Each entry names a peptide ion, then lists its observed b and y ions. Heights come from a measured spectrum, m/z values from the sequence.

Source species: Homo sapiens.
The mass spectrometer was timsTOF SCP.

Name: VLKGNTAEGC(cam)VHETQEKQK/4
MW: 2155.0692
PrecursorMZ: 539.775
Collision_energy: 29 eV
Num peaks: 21
275.171 55 y2
307.187 63 b6++
381.211 56 y6++
398.276 40 b4
403.266 43 y3
512.319 31 b5
514.262 37 y8++
532.309 37 y4
563.796 62 y9++
565.287 68 b11++
613.367 43 b6
643.812 39 y10++
660.367 90 y5
672.322 100 y11++
684.404 47 b7
736.844 86 y12++
761.415 25 y6
822.886 44 y14++
890.458 18 y7
908.418 73 y16++
1027.517 39 y8

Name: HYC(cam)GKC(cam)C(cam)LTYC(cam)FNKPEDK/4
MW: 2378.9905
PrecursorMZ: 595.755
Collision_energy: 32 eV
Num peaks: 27
259.594 25 b4++
262.140 23 y2
301.130 27 b2
308.669 43 y5++
365.690 20 y6++
391.182 16 y3
403.657 20 b6++
439.224 18 y7++
461.160 43 b3
483.673 29 b7++
488.235 100 y4
518.182 20 b4
540.215 29 b8++
590.738 34 b9++
600.771 26 y9++
616.330 16 y5
646.277 16 b5
651.295 18 y10++
672.270 28 b10++
707.837 17 y11++
730.373 24 y6
752.285 26 b11++
867.868 8 y13++
877.441 15 y7
966.338 12 b7
1079.422 18 b8
1200.535 12 y9

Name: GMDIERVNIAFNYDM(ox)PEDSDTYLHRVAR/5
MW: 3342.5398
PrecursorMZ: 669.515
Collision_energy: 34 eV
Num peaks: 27
251.166 40 y4++
304.096 43 b3
345.224 60 y3
376.238 47 y6++
417.180 17 b4
457.770 32 y7++
458.221 68 b8++
501.326 28 y4
508.293 93 y8++
514.763 52 b9++
550.282 32 b10++
565.807 100 y9++
609.323 52 y10++
623.816 48 b11++
666.836 61 y11++
702.324 50 b6
731.358 48 y12++
762.369 23 b13++
779.884 53 y13++
801.392 28 b7
853.402 32 y14++
910.915 54 y15++
915.435 33 b8
992.447 24 y16++
1028.519 26 b9
1099.556 15 b10
1246.625 20 b11

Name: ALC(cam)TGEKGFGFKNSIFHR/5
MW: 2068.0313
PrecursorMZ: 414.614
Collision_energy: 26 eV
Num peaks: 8
312.178 100 y2
330.185 47 y5++
451.254 13 y7++
459.246 49 y3
572.330 48 y4
659.362 16 y5
719.391 30 y12++
773.405 18 y6

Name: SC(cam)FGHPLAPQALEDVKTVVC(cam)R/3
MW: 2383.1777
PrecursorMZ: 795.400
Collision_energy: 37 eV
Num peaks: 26
248.070 67 b2
381.718 88 y6++
400.181 60 b7++
431.252 48 y7++
434.218 43 y3
452.160 54 b4
488.766 46 y8++
533.286 24 y4
583.774 100 b11++
589.219 49 b5
609.829 55 y10++
634.334 46 y5
640.316 44 b12++
645.348 9 y11++
686.271 9 b6
757.903 59 y13++
762.429 39 y6
793.422 95 y14++
799.356 25 b7
811.885 71 b15++
861.497 40 y7
870.393 68 b8
898.490 55 y16++
967.020 60 y17++
967.445 47 b9
1105.567 44 y9

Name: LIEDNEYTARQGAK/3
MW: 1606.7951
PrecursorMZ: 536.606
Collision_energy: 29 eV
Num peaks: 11
366.212 64 y7++
447.743 32 y8++
559.331 25 y5
569.286 41 y10++
626.799 68 y11++
630.368 42 y6
691.321 100 y12++
731.416 45 y7
747.863 50 y13++
894.479 40 y8
978.441 41 b8

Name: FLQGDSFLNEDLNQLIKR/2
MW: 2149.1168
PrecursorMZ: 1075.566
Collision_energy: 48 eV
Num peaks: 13
261.160 91 b2
389.218 98 b3
416.298 75 y3
529.382 100 y4
561.267 51 b5
648.299 75 b6
657.441 82 y5
771.484 34 y6
795.367 81 b7
884.568 97 y7
908.451 46 b8
999.595 28 y8
1128.637 55 y9

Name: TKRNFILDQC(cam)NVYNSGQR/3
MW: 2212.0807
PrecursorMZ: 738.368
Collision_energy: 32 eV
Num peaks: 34
303.178 33 y2
360.199 33 y3
380.727 57 b6++
386.251 30 b3
437.269 41 b7++
447.231 39 y4
494.782 33 b8++
500.294 30 b4
549.243 32 y9++
558.812 45 b9++
561.274 100 y5
613.273 58 y10++
638.827 26 b10++
647.362 25 b5
670.786 25 y11++
695.848 76 b11++
724.337 91 y6
727.328 35 y12++
745.383 98 b12++
760.446 46 b6
783.870 6 y13++
823.406 18 y7
826.914 23 b13++
857.404 54 y14++
873.531 33 b7
883.936 54 b14++
914.426 31 y15++
937.449 41 y8
988.557 13 b8
992.476 15 y16++
1097.479 35 y9
1116.616 30 b9
1225.538 17 y10
1390.690 7 b11

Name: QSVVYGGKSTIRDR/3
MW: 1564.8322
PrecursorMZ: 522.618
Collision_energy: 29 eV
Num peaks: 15
315.166 42 b3
374.209 20 y6++
414.235 17 b4
438.257 22 y7++
466.767 19 y8++
495.278 100 y9++
576.810 65 y10++
577.298 28 b5
626.344 75 y11++
660.379 7 y5
675.878 38 y12++
719.394 22 y13++
747.411 25 y6
875.506 3 y7
906.468 6 b9